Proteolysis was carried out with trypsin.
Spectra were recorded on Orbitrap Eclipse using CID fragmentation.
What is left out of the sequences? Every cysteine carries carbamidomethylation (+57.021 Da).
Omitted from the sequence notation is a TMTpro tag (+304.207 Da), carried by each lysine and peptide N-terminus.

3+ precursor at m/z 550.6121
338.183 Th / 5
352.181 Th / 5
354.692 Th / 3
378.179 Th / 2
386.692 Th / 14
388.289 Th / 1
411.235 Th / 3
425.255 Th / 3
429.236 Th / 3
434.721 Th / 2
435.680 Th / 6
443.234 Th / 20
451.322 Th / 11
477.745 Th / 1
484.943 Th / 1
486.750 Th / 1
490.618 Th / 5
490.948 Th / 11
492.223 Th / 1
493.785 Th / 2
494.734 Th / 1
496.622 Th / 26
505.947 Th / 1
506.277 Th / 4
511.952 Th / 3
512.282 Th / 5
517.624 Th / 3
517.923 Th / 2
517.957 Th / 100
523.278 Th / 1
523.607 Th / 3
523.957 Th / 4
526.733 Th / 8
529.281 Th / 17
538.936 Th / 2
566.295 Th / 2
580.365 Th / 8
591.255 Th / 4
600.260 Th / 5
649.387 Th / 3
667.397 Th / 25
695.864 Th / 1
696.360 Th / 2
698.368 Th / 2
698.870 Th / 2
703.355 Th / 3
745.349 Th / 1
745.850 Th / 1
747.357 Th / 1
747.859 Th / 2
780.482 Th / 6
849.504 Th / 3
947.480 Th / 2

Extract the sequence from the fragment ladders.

From precursor m/z 550.6121 and charge 3+, the neutral mass comes to 1648.814 Da.

Start at 19.018 (water plus a proton) and follow the y series from the C-terminus:
y1 451.322: +432.304 = K(+304.21)
y2 580.365: +129.043 = E
y3 667.397: +87.032 = S
y4 780.482: +113.085 = L/I
y5 947.480: +166.998 = S(+79.97)
Beyond the last y ion, up to the whole peptide (MH+): 702.34 = unidentified residues

b fragments, read from the N-terminus, starting with one proton (1.007):
b2 566.295: +565.288 = a mass that would fit C(+57.02) + T, or M(+15.99) + N, after taking off the terminal +304.21
b3 703.355: +137.060 = H

Reading, N- to C-terminus: [gap 565.288]HS[Phospho]LSEK (unresolved stretches are given as masses). Leu and Ile weigh the same, so both are written L.

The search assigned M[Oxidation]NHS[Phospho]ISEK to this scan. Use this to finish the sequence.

565.288 = [TMTpro]-M[Oxidation]N (calculated 565.285)
Its calculated mass is 1648.814 Da, and the precursor gives 1648.814.

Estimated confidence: confident
Annotated peaks:
- b_3^2+, 352.181
- b_4-H3PO4^2+, 386.692
- y_5-H3PO4^2+, 425.255
- b_4^2+, 435.680
- b_5-H3PO4^2+, 443.234
- y_1, 451.322
- b_6-H3PO4^2+, 486.750
- b_5^2+, 492.223
- y_6-H3PO4^2+, 493.785
- precursor-H3PO4^3+, 517.957
- b_6-H2O^2+, 526.733
- precursor-CH4SO^3+, 529.281
- b_2, 566.295
- y_2, 580.365
- b_7-H2O^2+, 591.255
- b_7^2+, 600.260
- y_3-H2O, 649.387
- y_3, 667.397
- b_3, 703.355
- y_4, 780.482
- y_5-H3PO4, 849.504
- y_5, 947.480